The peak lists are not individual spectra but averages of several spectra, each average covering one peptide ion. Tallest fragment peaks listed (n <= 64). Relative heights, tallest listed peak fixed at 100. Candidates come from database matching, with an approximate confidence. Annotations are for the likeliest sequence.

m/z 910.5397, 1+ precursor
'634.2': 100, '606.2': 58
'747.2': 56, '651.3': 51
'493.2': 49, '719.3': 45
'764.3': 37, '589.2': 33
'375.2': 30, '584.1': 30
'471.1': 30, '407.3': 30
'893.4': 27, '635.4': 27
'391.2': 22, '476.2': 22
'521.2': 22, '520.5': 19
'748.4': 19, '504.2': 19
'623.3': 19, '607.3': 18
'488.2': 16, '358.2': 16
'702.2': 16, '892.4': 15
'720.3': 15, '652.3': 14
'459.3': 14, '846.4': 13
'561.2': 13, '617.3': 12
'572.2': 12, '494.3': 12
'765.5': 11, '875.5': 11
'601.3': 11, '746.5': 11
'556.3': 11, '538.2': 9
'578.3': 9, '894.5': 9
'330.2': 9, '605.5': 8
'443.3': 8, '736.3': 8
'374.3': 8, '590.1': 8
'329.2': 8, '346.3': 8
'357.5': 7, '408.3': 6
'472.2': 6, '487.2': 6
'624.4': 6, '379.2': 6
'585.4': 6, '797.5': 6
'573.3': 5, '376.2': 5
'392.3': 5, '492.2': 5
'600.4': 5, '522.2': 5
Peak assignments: 407.3 y3+; 634.2 y5+; 391.2 b3+; 504.2 b4+; 651.3 b5+; 764.3 b6+; 746.5 b6-H2O+; 476.2 a4+; 623.3 a5+; 736.3 a6+; 892.4 p-H2O+; 392.3 b3+ 13C; 408.3 y3+ 13C; 652.3 b5+ 13C
ID: LYNLFLK (prob. 99%)
Modified residues: none
Chemical formula: C46H71N9O10
Calculated monoisotopic mass: 909.5324 Da
Share of listed intensity explained: 31%
Residues whose order the peaks leave open: L1-Y2

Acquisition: Organism(s): Rattus norvegicus. Spectra were acquired by CID fragmentation. Fragment m/z values are accurate only to about 0.5.